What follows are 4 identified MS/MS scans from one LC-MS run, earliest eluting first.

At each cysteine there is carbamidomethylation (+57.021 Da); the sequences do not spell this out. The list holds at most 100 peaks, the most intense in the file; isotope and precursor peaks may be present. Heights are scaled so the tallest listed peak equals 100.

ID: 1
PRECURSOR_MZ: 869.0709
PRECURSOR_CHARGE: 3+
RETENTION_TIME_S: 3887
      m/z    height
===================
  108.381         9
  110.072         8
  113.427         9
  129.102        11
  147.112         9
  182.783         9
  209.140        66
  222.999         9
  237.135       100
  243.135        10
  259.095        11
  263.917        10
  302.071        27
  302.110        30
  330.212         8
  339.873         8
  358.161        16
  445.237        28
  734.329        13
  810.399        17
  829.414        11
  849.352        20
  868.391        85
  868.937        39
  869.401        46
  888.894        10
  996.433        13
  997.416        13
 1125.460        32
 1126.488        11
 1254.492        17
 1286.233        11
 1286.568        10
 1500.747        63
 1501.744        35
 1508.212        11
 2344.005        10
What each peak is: 147.11 = y1 +K, 445.24 = y4 +PNS, 734.33 = y7 +DSS, 849.35 = y8 +D, 996.43 = y9 +F, 1125.46 = y10 +E, 1254.49 = y11 +E, 888.89 = y16^2+, 259.10 = b2 +EE, 358.16 = b3 +V, 129.10 = y1-H2O, 810.40 = b7-H2O
Rank 1: EEVIKNDPPTNLEEFDDSSPNSK as its M+1 isotope
Estimated confidence: 90%

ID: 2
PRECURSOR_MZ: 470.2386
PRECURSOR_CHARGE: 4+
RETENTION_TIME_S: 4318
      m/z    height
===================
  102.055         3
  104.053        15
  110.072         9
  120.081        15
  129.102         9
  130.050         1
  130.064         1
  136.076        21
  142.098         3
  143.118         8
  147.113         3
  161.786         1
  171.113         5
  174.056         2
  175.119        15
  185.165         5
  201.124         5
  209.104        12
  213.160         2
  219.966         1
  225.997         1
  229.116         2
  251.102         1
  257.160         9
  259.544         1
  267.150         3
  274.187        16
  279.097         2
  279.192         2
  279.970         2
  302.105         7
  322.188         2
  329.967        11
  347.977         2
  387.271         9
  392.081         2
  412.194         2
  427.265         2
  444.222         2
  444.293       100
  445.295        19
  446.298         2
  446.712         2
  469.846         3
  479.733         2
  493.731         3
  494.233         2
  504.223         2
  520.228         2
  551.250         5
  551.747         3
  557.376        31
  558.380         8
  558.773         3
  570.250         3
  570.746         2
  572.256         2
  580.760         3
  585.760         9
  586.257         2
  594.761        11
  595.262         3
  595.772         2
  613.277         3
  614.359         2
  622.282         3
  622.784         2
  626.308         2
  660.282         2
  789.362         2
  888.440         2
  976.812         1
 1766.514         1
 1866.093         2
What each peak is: 175.12 = y1 +R, 274.19 = y2 +V, 387.27 = y3 +I, 444.29 = y4 +G, 557.38 = y5 +L, 279.19 = y5^2+, 209.10 = b2 +HA, 322.19 = b3 +L, 493.73 = b8^2+, 551.25 = b9^2+ +D, 594.76 = b10^2+ +S, 660.28 = b11^2+ +M, 257.16 = y2-NH3, 427.27 = y4-NH3, 585.76 = b10-H2O^2+, 143.12 = LG-CO internal, 171.11 = LG internal, 185.17 = IV-CO internal, 213.16 = IV internal, 251.10 = YD-CO internal, 279.10 = YD internal, 102.06 = imm E, 104.05 = imm M, 110.07 = imm H, 136.08 = imm Y, 445.30 = y4 13C, 446.30 = y4 13C2, 494.23 = b8^2+ 13C, 551.75 = b9^2+ 13C, 558.38 = y5 13C, 586.26 = b10-H2O^2+ 13C, 595.26 = b10^2+ 13C
Rank 1: HALKDEEYDSMLGIVR as its M+2 isotope
Estimated confidence: 99%

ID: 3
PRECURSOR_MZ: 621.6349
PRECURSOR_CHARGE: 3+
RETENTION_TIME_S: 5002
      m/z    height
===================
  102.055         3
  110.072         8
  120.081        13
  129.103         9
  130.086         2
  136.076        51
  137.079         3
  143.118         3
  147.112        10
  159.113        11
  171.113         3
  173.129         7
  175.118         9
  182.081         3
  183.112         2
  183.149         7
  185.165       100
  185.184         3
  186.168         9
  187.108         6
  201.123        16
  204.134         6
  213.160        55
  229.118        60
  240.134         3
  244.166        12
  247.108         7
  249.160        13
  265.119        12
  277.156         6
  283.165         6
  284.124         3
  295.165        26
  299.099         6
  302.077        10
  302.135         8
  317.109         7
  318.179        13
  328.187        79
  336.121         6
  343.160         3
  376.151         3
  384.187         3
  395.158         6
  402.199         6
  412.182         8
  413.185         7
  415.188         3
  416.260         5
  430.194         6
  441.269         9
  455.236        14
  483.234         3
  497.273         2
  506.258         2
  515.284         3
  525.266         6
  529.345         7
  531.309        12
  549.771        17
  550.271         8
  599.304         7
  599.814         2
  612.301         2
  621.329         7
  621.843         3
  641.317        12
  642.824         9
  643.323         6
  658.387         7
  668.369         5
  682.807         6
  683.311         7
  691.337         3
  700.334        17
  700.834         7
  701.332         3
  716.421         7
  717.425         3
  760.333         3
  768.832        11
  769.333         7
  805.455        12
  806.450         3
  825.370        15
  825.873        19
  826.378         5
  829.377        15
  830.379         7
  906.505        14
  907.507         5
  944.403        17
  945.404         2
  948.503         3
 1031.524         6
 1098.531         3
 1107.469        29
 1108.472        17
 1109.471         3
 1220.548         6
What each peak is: 147.11 = y1 +K, 204.13 = y2 +G, 318.18 = y3 +N, 455.24 = y4 +H, 641.32 = y5 +W, 829.38 = y7 +GM, 415.19 = y7^2+, 944.40 = y8 +D, 1107.47 = y9 +Y, 1220.55 = y10 +I, 682.81 = y12^2+ +GS, 768.83 = y14^2+ +GD, 825.37 = y15^2+ +L, 213.16 = b2 +LV, 129.10 = y1-H2O, 130.09 = y1-NH3, 187.11 = y2-NH3, 185.17 = a2, 317.11 = GDGS internal, 336.12 = YDG internal, 343.16 = LGDG internal, 110.07 = imm H, 136.08 = imm Y, 137.08 = imm Y 13C, 186.17 = a2 13C, 683.31 = y12^2+ 13C, 769.33 = y14^2+ 13C, 825.87 = y15^2+ 13C, 826.38 = y15^2+ 13C2, 830.38 = y7 13C, 945.40 = y8 13C, 1108.47 = y9 13C, 1109.47 = y9 13C2
Rank 1: LVLGDGSIYDGMWHNGK as its M+1 isotope
Estimated confidence: 99%

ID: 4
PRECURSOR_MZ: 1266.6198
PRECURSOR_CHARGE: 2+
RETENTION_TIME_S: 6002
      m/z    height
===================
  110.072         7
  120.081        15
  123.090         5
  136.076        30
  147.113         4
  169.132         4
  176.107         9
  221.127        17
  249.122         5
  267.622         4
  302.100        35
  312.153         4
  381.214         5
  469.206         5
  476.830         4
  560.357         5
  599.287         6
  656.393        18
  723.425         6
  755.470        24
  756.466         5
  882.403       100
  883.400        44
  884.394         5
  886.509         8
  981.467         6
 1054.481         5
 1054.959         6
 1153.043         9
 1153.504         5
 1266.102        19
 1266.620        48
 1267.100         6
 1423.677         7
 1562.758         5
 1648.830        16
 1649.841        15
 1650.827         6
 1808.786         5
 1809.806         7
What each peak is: 147.11 = y1 +K, 381.21 = y3 +SF, 599.29 = y5 +SM, 882.40 = y8 +PGE, 981.47 = y9 +V, 1054.48 = y18^2+, 560.36 = b5, 723.43 = b6 +Y, 1648.83 = b14, 110.07 = imm H, 120.08 = imm F, 136.08 = imm Y, 883.40 = y8 13C, 1649.84 = b14 13C
Rank 1: ILPVHYSDNYFSLVPGESMSFK as its M+2 isotope
Estimated confidence: 90%

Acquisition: The sample was taken from Arabidopsis thaliana. Peptides were produced with trypsin as the protease. Instrument: Q Exactive HF; fragmentation: HCD.